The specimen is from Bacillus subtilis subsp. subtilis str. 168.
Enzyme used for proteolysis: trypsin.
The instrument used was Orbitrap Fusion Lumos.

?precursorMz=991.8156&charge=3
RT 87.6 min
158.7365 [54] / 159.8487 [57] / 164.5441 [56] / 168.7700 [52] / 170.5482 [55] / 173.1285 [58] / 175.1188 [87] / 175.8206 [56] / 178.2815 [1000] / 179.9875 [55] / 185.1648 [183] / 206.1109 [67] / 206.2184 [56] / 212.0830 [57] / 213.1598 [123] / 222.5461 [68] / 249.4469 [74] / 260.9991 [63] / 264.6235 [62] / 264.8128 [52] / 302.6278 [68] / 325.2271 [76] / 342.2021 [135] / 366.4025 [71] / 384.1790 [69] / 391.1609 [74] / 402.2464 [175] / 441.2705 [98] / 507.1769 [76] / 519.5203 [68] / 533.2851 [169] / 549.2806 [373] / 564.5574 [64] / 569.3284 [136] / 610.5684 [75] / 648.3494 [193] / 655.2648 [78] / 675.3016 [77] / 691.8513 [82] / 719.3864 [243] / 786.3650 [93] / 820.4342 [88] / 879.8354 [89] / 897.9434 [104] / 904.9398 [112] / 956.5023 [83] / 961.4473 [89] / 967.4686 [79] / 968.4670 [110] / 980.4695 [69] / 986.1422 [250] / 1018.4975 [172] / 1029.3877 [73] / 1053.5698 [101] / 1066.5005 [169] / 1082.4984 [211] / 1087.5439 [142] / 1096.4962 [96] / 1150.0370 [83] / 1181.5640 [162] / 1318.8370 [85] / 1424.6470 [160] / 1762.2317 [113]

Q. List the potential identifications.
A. LVEVQQTSAMLTTFNEVDM[Oxidation]TAVM[Oxidation]NLR
How sure: high, 99%

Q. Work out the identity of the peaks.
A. y4 = 549.2806; prec-17^3 = 986.1422; y6 = 719.3864; y9 = 1082.4984; y5 = 648.3494; a2 = 185.1648; y3 = 402.2464; y9-64 = 1018.4975; y10 = 1181.5640; y12 = 1424.6470; b10 = 1087.5439; b5 = 569.3284; b3 = 342.2021; b2 = 213.1598; b4 = 441.2705; y13^2 = 786.3650; y7 = 820.4342; y1 = 175.1188; b9 = 956.5023; y8 = 967.4686; FNE internal = 391.1609

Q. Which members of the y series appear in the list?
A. y1, y3, y4, y5, y6, y7, y8, y9, y10, y12 and y13.

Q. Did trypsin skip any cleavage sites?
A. No missed cleavages.

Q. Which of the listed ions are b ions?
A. b2, b3, b4, b5, b9 and b10.

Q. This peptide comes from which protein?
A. Dihydrolipoyllysine-residue succinyltransferase component of 2-oxoglutarate dehydrogenase complex (odhB, P16263), residues 203 to 228.